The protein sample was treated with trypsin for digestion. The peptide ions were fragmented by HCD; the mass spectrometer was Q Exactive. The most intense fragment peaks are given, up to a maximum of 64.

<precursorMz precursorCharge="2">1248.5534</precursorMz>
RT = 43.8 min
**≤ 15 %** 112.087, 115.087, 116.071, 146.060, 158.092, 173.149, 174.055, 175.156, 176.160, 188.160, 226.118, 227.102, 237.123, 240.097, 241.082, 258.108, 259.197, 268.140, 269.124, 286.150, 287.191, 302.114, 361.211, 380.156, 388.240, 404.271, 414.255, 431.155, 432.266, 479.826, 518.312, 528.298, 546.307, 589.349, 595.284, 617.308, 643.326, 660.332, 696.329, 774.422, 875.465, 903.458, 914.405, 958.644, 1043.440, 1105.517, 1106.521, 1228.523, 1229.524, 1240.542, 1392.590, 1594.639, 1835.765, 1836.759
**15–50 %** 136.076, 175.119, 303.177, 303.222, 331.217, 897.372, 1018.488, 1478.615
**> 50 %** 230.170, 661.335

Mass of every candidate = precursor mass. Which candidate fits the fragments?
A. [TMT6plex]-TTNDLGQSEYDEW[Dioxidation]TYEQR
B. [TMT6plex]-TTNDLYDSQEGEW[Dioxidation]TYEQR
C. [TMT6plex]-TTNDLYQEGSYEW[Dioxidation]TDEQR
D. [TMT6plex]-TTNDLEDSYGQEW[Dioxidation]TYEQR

D
Counting the matched b and y ions gives 12 for A, 13 for B, 8 for C and 17 for D.

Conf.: probable, 90%
Fragment ions:
m/z 175.119: y(1)+
m/z 303.177: y(2)+
m/z 595.284: y(4)+
m/z 696.329: y(5)+
m/z 914.405: y(6)+
m/z 1043.440: y(7)+
m/z 1228.523: y(9)+
m/z 1478.615: y(11)+
m/z 1835.765: y(14)+
m/z 331.217: b(1)+
m/z 432.266: b(2)+
m/z 546.307: b(3)+
m/z 661.335: b(4)+
m/z 774.422: b(5)+
m/z 903.458: b(6)+
m/z 1018.488: b(7)+
m/z 1105.517: b(8)+
m/z 158.092: y(1)-NH3+
m/z 286.150: y(2)-NH3+
m/z 897.372: y(6)-NH3+
m/z 414.255: b(2)-H2O+
m/z 528.298: b(3)-H2O+
m/z 643.326: b(4)-H2O+
m/z 303.222: a(1)+
m/z 404.271: a(2)+
m/z 518.312: a(3)+
m/z 875.465: a(6)+
m/z 240.097: int. QE-H2O
m/z 258.108: int. QE
m/z 112.087: R-NH3 immonium
m/z 136.076: Y immonium
m/z 230.170: cleaved tag
m/z 1106.521: b(8)+ M+1
m/z 1229.524: y(9)+ M+1
m/z 1836.759: y(14)+ M+1